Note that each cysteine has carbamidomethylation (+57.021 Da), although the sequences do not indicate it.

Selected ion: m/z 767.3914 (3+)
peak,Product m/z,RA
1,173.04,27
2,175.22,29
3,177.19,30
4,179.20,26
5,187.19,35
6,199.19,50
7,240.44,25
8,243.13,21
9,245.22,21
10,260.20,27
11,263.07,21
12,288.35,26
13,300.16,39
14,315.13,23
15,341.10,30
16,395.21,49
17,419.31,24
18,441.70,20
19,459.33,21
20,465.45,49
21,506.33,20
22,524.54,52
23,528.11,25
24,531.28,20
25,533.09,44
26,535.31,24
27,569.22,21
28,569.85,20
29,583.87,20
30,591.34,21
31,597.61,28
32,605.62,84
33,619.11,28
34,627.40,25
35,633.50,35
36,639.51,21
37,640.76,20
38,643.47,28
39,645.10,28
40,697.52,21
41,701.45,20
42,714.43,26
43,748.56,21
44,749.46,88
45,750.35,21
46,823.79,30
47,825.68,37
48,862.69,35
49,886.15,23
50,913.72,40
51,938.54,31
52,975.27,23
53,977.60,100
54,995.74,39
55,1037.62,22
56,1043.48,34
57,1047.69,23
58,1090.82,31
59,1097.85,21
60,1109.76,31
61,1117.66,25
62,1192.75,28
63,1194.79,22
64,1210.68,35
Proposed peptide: IITHPNFNGNTLDNDIM[Oxidation]LIK at M+1
Confidence: medium
Precursor neutral mass: 2299.152 Da (M+1 peak)
Annotation: y2 = 260.20 | y5 = 633.50 | y6 = 748.56 | y7 = 862.69 | y8 = 977.60 | y9 = 1090.82 | b4 = 465.45 | b7 = 823.79 | b11²⁺ = 605.62 | a2 = 199.19

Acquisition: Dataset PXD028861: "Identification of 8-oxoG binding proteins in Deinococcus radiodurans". The sample under study is from Deinococcus radiodurans R1 = ATCC 13939 = DSM 20539. Recorded for this sample: strain: R1 (ATCC 13939); material: whole-cell lysate; genotype: wild type; treatment: 8-oxoG-modified RNA bait; medium: TGY; time: harvested at OD600 0.8; extract: RNA affinity pull-down eluate. The proteins underwent trypsin digestion. The spectra were recorded with HCD fragmentation. Low-resolution MS/MS; allow 0.5 m/z on fragment masses.